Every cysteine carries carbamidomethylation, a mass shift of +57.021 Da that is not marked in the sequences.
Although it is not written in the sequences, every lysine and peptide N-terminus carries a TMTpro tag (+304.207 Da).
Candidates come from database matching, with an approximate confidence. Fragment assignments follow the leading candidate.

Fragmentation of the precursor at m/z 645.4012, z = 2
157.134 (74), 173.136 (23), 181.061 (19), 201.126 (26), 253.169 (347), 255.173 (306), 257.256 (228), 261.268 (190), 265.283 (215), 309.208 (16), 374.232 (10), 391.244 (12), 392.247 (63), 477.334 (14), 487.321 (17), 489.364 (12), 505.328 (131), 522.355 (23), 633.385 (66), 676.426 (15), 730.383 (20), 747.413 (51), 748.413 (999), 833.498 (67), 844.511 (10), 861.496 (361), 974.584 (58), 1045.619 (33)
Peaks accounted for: 748.41: b4, 861.50: b5, 505.33: b2, 833.50: a5, 633.39: b3, 392.25: b1, 974.58: b6, 1045.62: b7, 487.32: b2-H2O, 477.33: a2
Leading candidate: SLQDIIAIL
Certainty: 99%
Modified residues: only the fixed ones | Bonds covered: 7 of 8 | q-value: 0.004 | Precursor neutral mass: 1288.788 Da | Peptide ends: one end was not made by the enzyme | Order not shown by the fragments: none

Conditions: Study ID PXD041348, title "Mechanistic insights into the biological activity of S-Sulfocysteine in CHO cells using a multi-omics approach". The biological source of the sample is Cricetulus griseus. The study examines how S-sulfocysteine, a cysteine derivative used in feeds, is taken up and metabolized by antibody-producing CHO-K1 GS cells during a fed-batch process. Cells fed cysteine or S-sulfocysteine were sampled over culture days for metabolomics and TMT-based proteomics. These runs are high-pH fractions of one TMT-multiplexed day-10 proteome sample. Sample details: run type: fraction series; strain: CHO-K1 GS; material: cells; extract: tryptic peptides, high pH reversed-phase fraction; fraction: fraction 3. Digestion of the proteins employed trypsin. Measurements were performed with timsTOF Pro as the instrument.